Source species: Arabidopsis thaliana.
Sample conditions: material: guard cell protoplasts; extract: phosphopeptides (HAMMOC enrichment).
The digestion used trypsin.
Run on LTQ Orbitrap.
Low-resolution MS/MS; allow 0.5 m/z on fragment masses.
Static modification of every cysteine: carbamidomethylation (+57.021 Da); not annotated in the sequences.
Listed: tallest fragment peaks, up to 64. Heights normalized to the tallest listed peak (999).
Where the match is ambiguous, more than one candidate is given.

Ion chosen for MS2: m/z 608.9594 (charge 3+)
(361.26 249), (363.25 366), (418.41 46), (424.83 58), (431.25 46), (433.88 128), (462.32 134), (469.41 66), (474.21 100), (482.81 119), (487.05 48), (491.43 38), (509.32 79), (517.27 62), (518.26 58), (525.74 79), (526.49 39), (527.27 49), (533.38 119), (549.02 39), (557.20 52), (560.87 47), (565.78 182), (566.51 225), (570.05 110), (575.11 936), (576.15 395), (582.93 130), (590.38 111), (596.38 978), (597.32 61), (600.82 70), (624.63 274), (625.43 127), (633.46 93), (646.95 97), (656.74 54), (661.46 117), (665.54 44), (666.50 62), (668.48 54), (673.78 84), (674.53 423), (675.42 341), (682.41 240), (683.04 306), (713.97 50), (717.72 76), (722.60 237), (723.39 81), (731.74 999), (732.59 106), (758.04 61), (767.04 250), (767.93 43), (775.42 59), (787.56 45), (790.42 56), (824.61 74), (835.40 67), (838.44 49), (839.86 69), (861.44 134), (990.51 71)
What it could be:
1. S(+79.97)KSLEPLEAEQAVSEK [55%]
2. SKS(+79.97)LEPLEAEQAVSEK [45%]
The fragments leave the site open.
What each peak is, taking the likeliest candidate: 363.25 is y3, 431.25 is y8^2, 433.88 is b8-98^2, 462.32 is y4, 469.41 is b9-98^2, 482.81 is b8^2, 527.27 is b5-98, 533.38 is y5, 582.93 is b10^2, 633.46 is b12-98^2, 646.95 is b11^2, 661.46 is y6, 665.54 is y12^2, 682.41 is b12^2, 731.74 is b13^2, 775.42 is b14^2, 790.42 is y7, 835.40 is b7, 861.44 is y8, 990.51 is y9